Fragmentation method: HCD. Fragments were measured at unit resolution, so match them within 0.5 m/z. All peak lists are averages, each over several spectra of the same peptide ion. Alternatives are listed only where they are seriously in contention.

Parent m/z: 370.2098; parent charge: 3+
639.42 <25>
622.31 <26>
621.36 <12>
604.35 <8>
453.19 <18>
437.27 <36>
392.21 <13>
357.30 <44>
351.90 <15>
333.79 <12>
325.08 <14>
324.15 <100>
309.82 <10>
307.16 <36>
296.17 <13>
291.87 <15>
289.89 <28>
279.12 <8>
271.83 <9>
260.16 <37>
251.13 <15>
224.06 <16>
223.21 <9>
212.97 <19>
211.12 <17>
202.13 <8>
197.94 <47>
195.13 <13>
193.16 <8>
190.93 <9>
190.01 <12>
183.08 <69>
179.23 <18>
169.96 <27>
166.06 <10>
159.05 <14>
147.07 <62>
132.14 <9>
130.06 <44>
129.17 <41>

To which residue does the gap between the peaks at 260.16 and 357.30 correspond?
Measured gap 97.14 versus residue mass 97.05: a match to proline (P).

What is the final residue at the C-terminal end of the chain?
Lysine, written K.

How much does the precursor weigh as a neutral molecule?
Mass (neutral) 1107.608 Da, computed as (m/z − 1.00728) × 3.

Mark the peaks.
147.07 y1 +K, 260.16 y2 +L, 357.30 y3 +P, 179.23 y3(2+), 324.15 b2 +WH, 437.27 b3 +I, 639.42 b5 +SD, 129.17 y1-H2O, 296.17 a2, 159.05 Imm-W

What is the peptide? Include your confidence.
WHISDIPLK
P(correct): 0.99
Could also be: none

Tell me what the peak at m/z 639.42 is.
Ion b5 is the peak at m/z 639.42: the first 5 residues (WHISD), charge 1+.

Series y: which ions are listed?
y1, y2 and y3.

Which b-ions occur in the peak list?
b2, b3 and b5.